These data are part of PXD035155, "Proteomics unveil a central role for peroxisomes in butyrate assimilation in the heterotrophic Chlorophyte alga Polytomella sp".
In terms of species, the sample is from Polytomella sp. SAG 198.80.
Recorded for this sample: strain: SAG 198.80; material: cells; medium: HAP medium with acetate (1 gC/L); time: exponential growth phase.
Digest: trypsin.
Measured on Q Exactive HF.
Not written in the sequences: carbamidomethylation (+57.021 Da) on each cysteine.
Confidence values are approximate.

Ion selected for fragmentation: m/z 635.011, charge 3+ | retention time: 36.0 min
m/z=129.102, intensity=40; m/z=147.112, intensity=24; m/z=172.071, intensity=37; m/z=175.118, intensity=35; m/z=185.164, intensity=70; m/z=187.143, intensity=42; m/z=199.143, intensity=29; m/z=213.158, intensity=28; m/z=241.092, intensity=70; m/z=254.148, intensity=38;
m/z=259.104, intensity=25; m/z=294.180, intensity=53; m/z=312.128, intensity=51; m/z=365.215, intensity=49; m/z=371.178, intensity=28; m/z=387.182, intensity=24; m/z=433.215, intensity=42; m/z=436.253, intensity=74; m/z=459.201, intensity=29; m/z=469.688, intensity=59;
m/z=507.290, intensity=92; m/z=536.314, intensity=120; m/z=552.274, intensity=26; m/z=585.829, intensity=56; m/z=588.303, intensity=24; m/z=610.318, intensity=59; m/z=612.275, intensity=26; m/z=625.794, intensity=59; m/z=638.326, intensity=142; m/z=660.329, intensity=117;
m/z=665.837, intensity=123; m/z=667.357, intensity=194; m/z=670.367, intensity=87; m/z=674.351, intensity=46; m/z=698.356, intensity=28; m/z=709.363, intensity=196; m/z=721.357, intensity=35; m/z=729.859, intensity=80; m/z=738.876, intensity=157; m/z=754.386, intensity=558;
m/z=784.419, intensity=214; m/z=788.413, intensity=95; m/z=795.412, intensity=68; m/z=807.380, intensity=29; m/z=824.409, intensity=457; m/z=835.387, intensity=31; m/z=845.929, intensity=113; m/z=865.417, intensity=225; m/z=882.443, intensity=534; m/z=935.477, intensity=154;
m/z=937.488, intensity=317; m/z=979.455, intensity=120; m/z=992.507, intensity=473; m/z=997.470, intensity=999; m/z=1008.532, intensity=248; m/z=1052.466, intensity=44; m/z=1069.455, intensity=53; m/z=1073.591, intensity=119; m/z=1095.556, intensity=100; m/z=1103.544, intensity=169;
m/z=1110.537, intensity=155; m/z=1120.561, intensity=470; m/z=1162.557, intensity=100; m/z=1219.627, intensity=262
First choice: VLTLEQVQGFKEQLDR
Confidence in the match: 0.99
Modifications: none | Calculated mass: 1902.0211 Da | Share of listed intensity explained: 32% | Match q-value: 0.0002 | Stretches of unproven order: V1-L2, E12-D15
Explained peaks: {"175.118": "y1+", "185.164": "a2+", "213.158": "b2+", "552.274": "y9-NH3++", "610.318": "y10++", "660.329": "y5+", "665.837": "y11-NH3++", "667.357": "b6-NH3+", "674.351": "y11++", "729.859": "y12-H2O++", "738.876": "y12++", "788.413": "y6+", "795.412": "y13++", "845.929": "y14++", "935.477": "y7+", "992.507": "y8+", "1103.544": "y9-NH3+", "1120.561": "y9+", "1219.627": "y10+"}